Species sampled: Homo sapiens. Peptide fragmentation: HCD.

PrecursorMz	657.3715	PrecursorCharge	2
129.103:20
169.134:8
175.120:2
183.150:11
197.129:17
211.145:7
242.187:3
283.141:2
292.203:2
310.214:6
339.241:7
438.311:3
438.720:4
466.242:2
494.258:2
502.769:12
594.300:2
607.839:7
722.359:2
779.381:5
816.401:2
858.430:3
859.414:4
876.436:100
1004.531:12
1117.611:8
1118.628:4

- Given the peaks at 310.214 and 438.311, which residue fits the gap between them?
  The residue matching the gap of 128.097 is lysine (K), residue mass 128.095.

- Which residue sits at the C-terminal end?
  Arginine (R)

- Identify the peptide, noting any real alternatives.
  VPIKPGQQGFSR
Confidence: high

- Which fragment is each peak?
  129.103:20 none
169.134:8 a2
175.120:2 y1
183.150:11 int PI-CO
197.129:17 b2
211.145:7 int PI
242.187:3 int IK
283.141:2 int PGQ
292.203:2 b3-H2O
310.214:6 b3
339.241:7 int PIK
438.311:3 b4
438.720:4 y8++
466.242:2 y4
494.258:2 y9-NH3++
502.769:12 y9++
594.300:2 y5
607.839:7 y11++
722.359:2 y6
779.381:5 y7
816.401:2 none
858.430:3 y8-H2O
859.414:4 y8-NH3
876.436:100 y8
1004.531:12 y9
1117.611:8 y10
1118.628:4 none

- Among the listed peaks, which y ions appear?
  y1, y4, y5, y6, y7, y8, y9, y10 and y11.

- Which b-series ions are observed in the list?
  b2, b3 and b4.

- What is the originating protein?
  Ena/VASP-like protein (EVL, Q9UI08), residues 24 to 35.

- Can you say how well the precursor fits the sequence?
  Calculated m/z 657.3699 implies an error of +2.5 ppm.